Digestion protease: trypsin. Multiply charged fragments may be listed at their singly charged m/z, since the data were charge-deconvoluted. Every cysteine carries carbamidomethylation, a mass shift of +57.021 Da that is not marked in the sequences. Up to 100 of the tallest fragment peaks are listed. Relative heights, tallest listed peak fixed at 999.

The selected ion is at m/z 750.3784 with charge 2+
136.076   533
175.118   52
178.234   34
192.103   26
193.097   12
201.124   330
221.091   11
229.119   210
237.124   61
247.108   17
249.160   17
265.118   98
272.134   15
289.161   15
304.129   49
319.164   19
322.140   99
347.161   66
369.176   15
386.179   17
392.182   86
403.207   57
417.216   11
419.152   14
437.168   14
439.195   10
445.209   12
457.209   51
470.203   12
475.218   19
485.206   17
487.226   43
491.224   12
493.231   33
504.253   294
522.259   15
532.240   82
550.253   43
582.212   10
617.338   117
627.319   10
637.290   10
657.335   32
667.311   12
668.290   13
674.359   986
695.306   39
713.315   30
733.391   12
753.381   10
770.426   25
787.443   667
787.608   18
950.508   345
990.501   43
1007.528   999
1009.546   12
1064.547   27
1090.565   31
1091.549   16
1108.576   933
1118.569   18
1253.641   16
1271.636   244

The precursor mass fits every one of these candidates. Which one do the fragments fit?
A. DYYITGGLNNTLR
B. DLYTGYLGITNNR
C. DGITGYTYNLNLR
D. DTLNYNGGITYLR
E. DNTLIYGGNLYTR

B, DLYTGYLGITNNR. Match counts for b and y ions: 4 for A, 16 for B, 1 for C, 1 for D and 1 for E.

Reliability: 0.99
Peak labels: 136.08: imm(Y), 175.12: y1, 193.10: internal-GY-CO, 201.12: a2, 221.09: internal-GY, 229.12: b2, 237.12: internal-YT-CO, 247.11: internal-YT-H2O, 265.12: internal-YT, 272.13: y2-NH3, 289.16: y2, 304.13: internal-YTG-H2O, 322.14: internal-YTG, 386.18: y3-NH3, 392.18: b3, 403.21: y3, 475.22: b4-H2O, 485.21: internal-YTGY, 487.23: y4-NH3, 493.23: b4, 504.25: y4, 522.26: a5, 532.24: b5-H2O, 550.25: b5, 617.34: y5, 627.32: y11-H2O^2+, 657.34: y6-NH3, 674.36: y6, 695.31: b6-H2O, 713.32: b6, 787.44: y7, 950.51: y8, 990.50: y9-NH3, 1007.53: y9, 1090.57: y10-H2O, 1091.55: y10-NH3, 1108.58: y10, 1271.64: y11